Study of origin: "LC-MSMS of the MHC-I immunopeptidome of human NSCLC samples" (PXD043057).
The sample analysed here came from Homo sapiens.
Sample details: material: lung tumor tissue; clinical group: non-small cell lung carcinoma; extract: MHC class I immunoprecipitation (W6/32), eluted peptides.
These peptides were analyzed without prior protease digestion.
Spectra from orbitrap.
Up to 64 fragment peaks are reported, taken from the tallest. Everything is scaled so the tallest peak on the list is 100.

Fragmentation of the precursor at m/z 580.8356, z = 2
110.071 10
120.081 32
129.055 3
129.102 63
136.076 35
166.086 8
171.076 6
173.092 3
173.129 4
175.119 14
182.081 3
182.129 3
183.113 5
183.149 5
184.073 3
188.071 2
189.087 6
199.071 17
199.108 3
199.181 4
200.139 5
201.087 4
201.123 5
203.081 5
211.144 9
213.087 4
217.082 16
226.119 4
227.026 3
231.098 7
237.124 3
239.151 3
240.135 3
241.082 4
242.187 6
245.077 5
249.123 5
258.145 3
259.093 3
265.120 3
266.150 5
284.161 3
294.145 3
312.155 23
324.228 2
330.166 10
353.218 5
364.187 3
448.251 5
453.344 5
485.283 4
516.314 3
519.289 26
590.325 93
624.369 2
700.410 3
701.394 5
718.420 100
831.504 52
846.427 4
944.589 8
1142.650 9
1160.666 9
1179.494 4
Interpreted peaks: int(SL-CO) (173.129) | y1 (175.119) | int(SL-H2O) (183.113) | a2 (189.087) | b2-H2O (199.071) | int(KA) (200.139) | int(SL) (201.123) | b2 (217.082) | int(LK) (242.187) | b3-H2O (312.155) | b3 (330.166) | y4 (448.251) | y10²⁺ (516.314) | y5 (519.289) | y6 (590.325) | b6-H2O (624.369) | y7-H2O (700.410) | y7-NH3 (701.394) | y7 (718.420) | y8 (831.504) | y9 (944.589) | precursor (1160.666)
Candidates:
1) ESLLKAASSVR [99%]
PTMs: none
Elemental formula: C49H89N15O17
Theoretical neutral mass: 1159.6561 Da
Explained intensity: 58%
Bonds covered: 8 of 10
Source protein: ETS-related transcription factor Elf-2 (ELF2, Q15723)
Species: Homo sapiens
Residues whose order the peaks leave open: S8-V10